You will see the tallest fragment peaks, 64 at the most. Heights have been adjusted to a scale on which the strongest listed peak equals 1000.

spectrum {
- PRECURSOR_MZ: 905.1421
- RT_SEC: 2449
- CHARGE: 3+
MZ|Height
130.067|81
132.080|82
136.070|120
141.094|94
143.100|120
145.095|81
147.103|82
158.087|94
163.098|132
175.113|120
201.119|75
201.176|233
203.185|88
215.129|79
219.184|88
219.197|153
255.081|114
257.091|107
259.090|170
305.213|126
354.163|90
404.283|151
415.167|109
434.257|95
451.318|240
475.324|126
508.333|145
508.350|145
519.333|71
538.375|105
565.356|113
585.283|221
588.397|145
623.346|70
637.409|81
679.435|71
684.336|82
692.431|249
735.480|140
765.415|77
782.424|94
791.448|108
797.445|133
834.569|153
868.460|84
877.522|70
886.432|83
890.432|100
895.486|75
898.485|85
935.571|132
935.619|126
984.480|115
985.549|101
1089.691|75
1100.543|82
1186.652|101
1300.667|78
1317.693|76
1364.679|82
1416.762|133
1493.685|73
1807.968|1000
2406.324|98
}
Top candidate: (itraq8)-GILFVTPGMETYDGMIVGEHSR (90%)
Molecular formula: C113[13C]7H189N30[15N]O36S2 | Error: +17.9 ppm | Explained intensity: 17% | Backbone bonds with an ion: 10 of 21 | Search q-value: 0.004 | Protein's organism: Arachis hypogaea | Residues the ladder does not order: G1-I2, V5-T6, P7-G8, E10-Y12, D13-M15, G18-R22
Fragment matches:
305.21	cleaved tag
475.32	b2
585.28	y5
588.40	b3
684.34	y6
735.48	b4
797.45	y7
935.57	b6
1089.69	b8
1100.54	y10
1493.69	y13

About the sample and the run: Sample from Arachis hypogaea. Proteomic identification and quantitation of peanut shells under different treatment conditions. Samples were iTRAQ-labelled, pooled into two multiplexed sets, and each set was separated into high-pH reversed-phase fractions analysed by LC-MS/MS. Experimental condition: run type: fraction series; material: shell; extract: high-pH reversed-phase peptide fraction; itraq channels: mixed treatment conditions. enzyme=trypsin. Analysis was carried out on TripleTOF 5600.